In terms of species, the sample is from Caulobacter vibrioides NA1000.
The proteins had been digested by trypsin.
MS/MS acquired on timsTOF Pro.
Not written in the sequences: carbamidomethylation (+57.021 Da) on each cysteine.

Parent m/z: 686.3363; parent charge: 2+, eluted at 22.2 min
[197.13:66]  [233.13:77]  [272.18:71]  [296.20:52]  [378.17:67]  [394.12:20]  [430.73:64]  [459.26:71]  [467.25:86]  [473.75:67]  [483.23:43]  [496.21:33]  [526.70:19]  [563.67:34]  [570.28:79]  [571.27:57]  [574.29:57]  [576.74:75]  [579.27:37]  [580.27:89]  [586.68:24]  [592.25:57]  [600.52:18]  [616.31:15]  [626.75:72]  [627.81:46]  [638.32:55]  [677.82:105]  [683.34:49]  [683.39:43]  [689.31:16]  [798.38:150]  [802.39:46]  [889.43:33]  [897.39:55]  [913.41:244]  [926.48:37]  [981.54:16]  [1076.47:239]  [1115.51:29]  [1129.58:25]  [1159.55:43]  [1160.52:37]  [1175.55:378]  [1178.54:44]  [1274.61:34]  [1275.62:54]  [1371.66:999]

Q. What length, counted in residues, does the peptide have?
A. 12 amino acid residues.

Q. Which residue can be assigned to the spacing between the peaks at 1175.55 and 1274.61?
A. The spacing comes out at 99.06. That corresponds to valine (V), residue mass 99.07.

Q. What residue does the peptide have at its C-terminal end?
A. Arginine (R).

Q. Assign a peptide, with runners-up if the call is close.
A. PVVYDDLSNGHR
Match probability: 0.99
Alternative assignments: none close

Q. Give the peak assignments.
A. precursor at 1371.66, y10 at 1175.55, y8 at 913.41, y9 at 1076.47, y7 at 798.38, precursor-17^2+ at 677.82, y5 at 570.28, b4 at 459.26, b2 at 197.13, b5 at 574.29, b3 at 296.20, y6 at 683.34, b7 at 802.39, y4 at 483.23, y10-18^2+ at 579.27, y11 at 1274.61, b8 at 889.43, internal YDD at 394.12, b6 at 689.31

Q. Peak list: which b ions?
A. b2, b3, b4, b5, b6, b7 and b8.